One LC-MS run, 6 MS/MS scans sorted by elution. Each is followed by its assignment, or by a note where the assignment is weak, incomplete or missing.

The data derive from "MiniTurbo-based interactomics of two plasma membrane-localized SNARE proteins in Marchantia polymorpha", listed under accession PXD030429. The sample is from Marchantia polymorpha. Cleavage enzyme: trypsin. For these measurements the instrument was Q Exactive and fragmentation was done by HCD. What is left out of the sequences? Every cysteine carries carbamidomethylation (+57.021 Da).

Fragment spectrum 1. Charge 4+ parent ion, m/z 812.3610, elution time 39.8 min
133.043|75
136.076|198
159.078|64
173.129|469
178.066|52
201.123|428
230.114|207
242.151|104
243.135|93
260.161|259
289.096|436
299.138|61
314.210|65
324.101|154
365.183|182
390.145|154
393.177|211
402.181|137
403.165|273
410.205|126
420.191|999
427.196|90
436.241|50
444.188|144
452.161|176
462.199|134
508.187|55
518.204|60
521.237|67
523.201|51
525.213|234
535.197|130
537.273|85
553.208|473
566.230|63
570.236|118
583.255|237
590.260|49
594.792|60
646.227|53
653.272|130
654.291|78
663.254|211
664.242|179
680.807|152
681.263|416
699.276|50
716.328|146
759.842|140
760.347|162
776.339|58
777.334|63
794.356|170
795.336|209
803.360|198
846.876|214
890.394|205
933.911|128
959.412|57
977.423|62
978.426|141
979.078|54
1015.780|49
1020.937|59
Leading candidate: SILGDNKSESSSSSSSSSSAGDDSDIDRGTPGR at M+1 45% / SILGDN(deam)KSESSSSSSSSSSAGDDSDIDRGTPGR 40%
Deamidation and a 13C precursor both add about 1 Da.
What each peak is (best match): 173.129 [a2]; 201.123 [b2]; 314.210 [b3]; 436.241 [y8(2+)]; 537.273 [y10(2+)]; 594.792 [y11(2+)]; 680.807 [y13(2+)]; 716.328 [y14(2+)]; 759.842 [y15(2+)]; 760.347 [y15(2+)+i]; 794.356 [y16-H2O(2+)]; 803.360 [y16(2+)]; 846.876 [y17(2+)]; 890.394 [y18(2+)]; 933.911 [y19(2+)]; 977.423 [y20(2+)]; 1015.780 [y31(3+)]; 1020.937 [y21(2+)]

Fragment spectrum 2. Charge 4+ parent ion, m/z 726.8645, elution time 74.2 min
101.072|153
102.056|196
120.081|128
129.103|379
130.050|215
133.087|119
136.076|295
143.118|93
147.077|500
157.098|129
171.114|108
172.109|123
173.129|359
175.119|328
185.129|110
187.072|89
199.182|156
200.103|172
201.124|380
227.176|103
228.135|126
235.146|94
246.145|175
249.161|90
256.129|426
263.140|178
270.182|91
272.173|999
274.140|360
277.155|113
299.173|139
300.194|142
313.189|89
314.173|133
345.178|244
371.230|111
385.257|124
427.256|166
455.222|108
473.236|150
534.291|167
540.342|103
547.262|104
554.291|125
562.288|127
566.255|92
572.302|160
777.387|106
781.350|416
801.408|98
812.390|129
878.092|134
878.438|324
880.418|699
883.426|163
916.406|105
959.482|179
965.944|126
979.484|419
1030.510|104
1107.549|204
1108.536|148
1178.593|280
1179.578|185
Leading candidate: TVVAPADSTVAGAGAGAGGEAYAGTDDSVLPR at M+1 90%
Modified residues: none
Intensity explained: 29%
Backbone bonds with an ion: 8 of 31
Protein match: Uncharacterized protein (AXG93_3384s1030, A0A176WEW8)
What each peak is: 102.056 [imm(E)]; 136.076 [imm(Y)]; 173.129 [a2]; 175.119 [y1]; 200.103 [internal AGA]; 201.124 [b2]; 228.135 [internal VAG]; 270.182 [internal VVA]; 272.173 [y2]; 299.173 [internal VAGA]; 300.194 [b3]; 371.230 [b4]; 385.257 [y3]; 801.408 [y7]; 959.482 [y9]

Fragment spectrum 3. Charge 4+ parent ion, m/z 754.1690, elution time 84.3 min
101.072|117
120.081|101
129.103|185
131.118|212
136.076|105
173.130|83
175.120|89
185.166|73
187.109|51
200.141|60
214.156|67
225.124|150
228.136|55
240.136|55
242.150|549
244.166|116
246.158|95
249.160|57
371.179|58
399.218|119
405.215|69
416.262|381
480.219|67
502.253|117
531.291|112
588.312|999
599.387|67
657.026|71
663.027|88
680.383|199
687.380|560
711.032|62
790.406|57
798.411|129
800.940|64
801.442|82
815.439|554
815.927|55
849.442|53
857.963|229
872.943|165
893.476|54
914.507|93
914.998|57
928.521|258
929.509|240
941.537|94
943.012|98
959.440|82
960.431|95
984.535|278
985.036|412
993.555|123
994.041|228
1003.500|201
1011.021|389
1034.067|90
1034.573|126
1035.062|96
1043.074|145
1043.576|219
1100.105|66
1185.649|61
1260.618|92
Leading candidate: KQIEQYNQEVKIVNIGTVLQVGDGIAR at M+1 99%
Modified residues: none
Intensity explained: 63%
Backbone bonds with an ion: 14 of 26
Protein match: ATP synthase subunit alpha, chloroplastic (atpA, P06283)
What each peak is: 101.072 [imm(Q)]; 136.076 [imm(Y)]; 175.120 [y1]; 200.141 [internal NI-CO]; 214.156 [internal QI-CO]; 228.136 [internal NI]; 240.136 [b2-NH3]; 242.150 [internal QI]; 246.158 [y2]; 399.218 [y8-H2O(2+)]; 416.262 [y4]; 531.291 [y5]; 588.312 [y6]; 687.380 [y7]; 790.406 [b6]; 798.411 [y8-NH3]; 800.940 [b13(2+)]; 801.442 [b13(2+)+i]; 815.439 [y8]; 849.442 [b14-NH3(2+)]; 857.963 [b14(2+)]; 914.507 [b15(2+)]; 928.521 [y9]; 943.012 [b16(2+)]; 984.535 [b17-H2O(2+)]; 985.036 [b17-NH3(2+)]; 1034.067 [b18-H2O(2+)]; 1034.573 [b18-NH3(2+)]; 1043.074 [b18(2+)]; 1043.576 [b18(2+)+i]; 1185.649 [y12]; 1260.618 [b10]

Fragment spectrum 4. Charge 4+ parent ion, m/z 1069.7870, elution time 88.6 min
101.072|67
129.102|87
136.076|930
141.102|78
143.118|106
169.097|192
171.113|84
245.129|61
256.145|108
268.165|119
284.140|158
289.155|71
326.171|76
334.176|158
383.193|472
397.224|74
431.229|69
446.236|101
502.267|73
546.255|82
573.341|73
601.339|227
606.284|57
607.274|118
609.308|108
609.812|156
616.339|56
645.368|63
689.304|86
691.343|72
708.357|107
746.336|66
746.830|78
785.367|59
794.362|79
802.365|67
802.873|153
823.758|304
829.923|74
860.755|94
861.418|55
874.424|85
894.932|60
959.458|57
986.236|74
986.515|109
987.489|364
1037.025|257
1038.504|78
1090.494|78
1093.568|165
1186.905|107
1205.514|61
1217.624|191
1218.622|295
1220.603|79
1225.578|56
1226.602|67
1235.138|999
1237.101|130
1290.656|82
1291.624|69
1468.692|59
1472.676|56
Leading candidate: GIYPAVDPLDSTSTM(ox)LQPWIVGEEHYETAQGVKQTLQR at M+2 90%
Modified residues: oxidation on M15
Intensity explained: 60%
Backbone bonds with an ion: 10 of 37
Protein match: ATP synthase subunit beta, chloroplastic (atpB, P06284)
What each peak is: 101.072 [imm(Q)]; 136.076 [imm(Y)]; 141.102 [internal PA-CO]; 143.118 [a2]; 169.097 [internal PA]; 171.113 [b2]; 256.145 [internal PW-CO]; 268.165 [internal PAV]; 284.140 [internal PW]; 326.171 [internal DPL]; 334.176 [b3]; 383.193 [internal PAVD]; 397.224 [internal PWI]; 431.229 [b4]; 502.267 [b5]; 573.341 [a6]; 601.339 [b6]; 645.368 [y5]; 823.758 [y21(3+)]; 987.489 [y17(2+)]; 1037.025 [y18(2+)]; 1093.568 [y19(2+)]; 1226.602 [y21-NH3(2+)]; 1235.138 [y21(2+)]; 1290.656 [y22-NH3(2+)]

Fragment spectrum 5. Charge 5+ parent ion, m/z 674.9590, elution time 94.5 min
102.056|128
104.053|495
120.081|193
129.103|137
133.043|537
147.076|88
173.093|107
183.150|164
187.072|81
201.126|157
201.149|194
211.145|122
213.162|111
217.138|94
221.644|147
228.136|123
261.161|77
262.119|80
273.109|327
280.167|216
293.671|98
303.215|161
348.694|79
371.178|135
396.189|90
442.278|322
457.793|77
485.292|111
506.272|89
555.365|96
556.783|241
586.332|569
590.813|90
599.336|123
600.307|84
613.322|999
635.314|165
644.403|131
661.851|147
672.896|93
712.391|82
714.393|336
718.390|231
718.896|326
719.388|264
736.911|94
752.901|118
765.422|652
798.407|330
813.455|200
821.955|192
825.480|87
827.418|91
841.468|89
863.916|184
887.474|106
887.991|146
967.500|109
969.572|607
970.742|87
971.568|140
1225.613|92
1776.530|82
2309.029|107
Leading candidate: KLDNAKPCGGAIPLCMIGEFNLPLDIIDRK at M+2 90%
Modified residues: only the fixed ones
Intensity explained: 58%
Backbone bonds with an ion: 11 of 29
What each peak is: 102.056 [imm(E)]; 104.053 [imm(M)]; 120.081 [imm(F)]; 129.103 [y1-H2O]; 133.043 [imm(C(cam))]; 183.150 [internal IP-CO]; 187.072 [internal GE]; 211.145 [internal IP]; 228.136 [internal NL]; 262.119 [internal FN]; 303.215 [y2]; 371.178 [internal PLC]; 485.292 [y8(2+)]; 556.783 [b11(2+)]; 613.322 [b12(2+)]; 644.403 [y5]; 661.851 [b13(2+)]; 718.390 [b14(2+)]; 718.896 [b14(2+)+i]; 736.911 [y12(2+)]; 765.422 [y13(2+)]; 798.407 [b15(2+)]; 813.455 [y14-NH3(2+)]; 821.955 [y14(2+)]; 863.916 [b16(2+)]; 887.474 [y15(2+)]; 967.500 [y16(2+)]; 969.572 [y8]; 1225.613 [b12]

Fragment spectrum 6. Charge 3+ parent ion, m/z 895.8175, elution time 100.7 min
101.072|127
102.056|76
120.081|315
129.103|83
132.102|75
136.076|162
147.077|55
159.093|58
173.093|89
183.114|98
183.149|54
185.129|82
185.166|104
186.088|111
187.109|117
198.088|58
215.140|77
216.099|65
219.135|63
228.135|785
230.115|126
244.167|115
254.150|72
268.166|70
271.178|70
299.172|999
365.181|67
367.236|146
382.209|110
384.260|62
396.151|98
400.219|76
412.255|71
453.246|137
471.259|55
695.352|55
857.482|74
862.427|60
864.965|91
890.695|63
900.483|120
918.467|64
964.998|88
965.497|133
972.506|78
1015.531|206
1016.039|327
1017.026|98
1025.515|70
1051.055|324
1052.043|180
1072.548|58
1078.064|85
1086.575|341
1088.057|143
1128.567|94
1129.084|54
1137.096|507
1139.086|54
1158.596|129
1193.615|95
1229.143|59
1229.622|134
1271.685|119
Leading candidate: INALTAATEAACLILSVDETIRNPK at M+1 99%
Modified residues: only the fixed ones
Intensity explained: 64%
Backbone bonds with an ion: 14 of 24
What each peak is: 102.056 [imm(E)]; 129.103 [y1-H2O]; 173.093 [internal TA]; 185.129 [internal AL]; 186.088 [internal NA]; 187.109 [internal SV]; 215.140 [internal LT]; 228.135 [b2]; 244.167 [y2]; 271.178 [a3]; 299.172 [b3]; 384.260 [a4]; 400.219 [internal NALT]; 412.255 [b4]; 857.482 [y7]; 864.965 [y15(2+)]; 900.483 [y16(2+)]; 964.998 [y17(2+)]; 965.497 [y17(2+)+i]; 972.506 [y8]; 1015.531 [y18(2+)]; 1016.039 [y18(2+)+i]; 1051.055 [y19(2+)]; 1078.064 [y20-NH3(2+)]; 1086.575 [y20(2+)]; 1128.567 [y21-NH3(2+)]; 1137.096 [y21(2+)]; 1158.596 [y10]; 1193.615 [y22(2+)]; 1229.143 [y23(2+)]; 1271.685 [y11]